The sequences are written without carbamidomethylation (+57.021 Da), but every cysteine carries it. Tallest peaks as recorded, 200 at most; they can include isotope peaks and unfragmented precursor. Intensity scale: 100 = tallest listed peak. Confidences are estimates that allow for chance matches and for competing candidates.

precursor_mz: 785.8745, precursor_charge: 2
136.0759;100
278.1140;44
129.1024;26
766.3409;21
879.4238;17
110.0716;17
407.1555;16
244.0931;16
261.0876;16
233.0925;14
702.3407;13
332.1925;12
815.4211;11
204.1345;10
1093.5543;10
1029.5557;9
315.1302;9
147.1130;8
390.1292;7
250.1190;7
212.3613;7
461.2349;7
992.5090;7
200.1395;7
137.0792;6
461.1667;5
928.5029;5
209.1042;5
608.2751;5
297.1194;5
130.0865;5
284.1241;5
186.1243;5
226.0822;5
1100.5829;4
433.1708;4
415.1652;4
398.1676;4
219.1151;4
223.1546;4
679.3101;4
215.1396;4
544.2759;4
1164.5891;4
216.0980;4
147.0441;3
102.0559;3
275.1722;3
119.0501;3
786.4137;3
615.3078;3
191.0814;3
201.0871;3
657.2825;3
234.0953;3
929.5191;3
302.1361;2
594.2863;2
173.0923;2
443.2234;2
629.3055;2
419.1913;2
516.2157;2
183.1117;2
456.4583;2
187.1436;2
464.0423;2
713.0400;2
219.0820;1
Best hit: YNEATLLSAM[+15.9949]EGAGK
Certainty: 99%
PTMs: oxidation on M10
Theoretical neutral mass: 1569.7345 Da
Matched intensity: 79%
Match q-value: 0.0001
Protein: DNA topoisomerase (topB, Q0K5G1)
Observed mass: 1569.734 Da
Residues the ladder does not order: Y1-N2
Ion assignments:
* 102.0559 = imm E
* 129.1024 = y(1)-H2O
* 130.0865 = y(1)-NH3
* 136.0759 = imm Y
* 137.0792 = imm Y M+1
* 147.1130 = y(1)
* 173.0923 = internal AT
* 186.1243 = y(2)-H2O
* 187.1436 = internal TL-CO
* 201.0871 = internal EA
* 204.1345 = y(2)
* 215.1396 = internal TL
* 216.0980 = internal NE-CO
* 219.0820 = internal AM[+15.9949]
* 226.0822 = internal NE-H2O
* 244.0931 = internal NE
* 250.1190 = a(2)
* 261.0876 = b(2)-NH3
* 275.1722 = y(3)
* 278.1140 = b(2)
* 284.1241 = internal EAT-H2O
* 297.1194 = internal NEA-H2O
* 302.1361 = internal EAT
* 315.1302 = internal NEA
* 332.1925 = y(4)
* 390.1292 = b(3)-NH3
* 407.1555 = b(3)
* 443.2234 = y(5)-H2O
* 461.1667 = b(4)-NH3
* 461.2349 = y(5)
* 544.2759 = y(6)-CH4SO
* 608.2751 = y(6)
* 615.3078 = y(7)-CH4SO
* 679.3101 = y(7)
* 702.3407 = y(8)-CH4SO
* 766.3409 = y(8)
* 815.4211 = y(9)-CH4SO
* 879.4238 = y(9)
* 992.5090 = y(10)
* 1029.5557 = y(11)-CH4SO
* 1093.5543 = y(11)
* 1164.5891 = y(12)

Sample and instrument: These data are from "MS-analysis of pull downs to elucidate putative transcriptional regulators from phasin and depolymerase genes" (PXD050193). This one is from Cupriavidus necator H16. Sample conditions: strain: Re2058/pCB113 (derived from H16); material: promoter pull-down eluate from crude protein extract; medium: mineral salts medium with canola oil and urea; treatment: promoter DNA pull-down. Digestion was done with trypsin. Spectra from Q Exactive HF. Where isotope peaks gave a fragment's charge, it was converted to its singly charged m/z.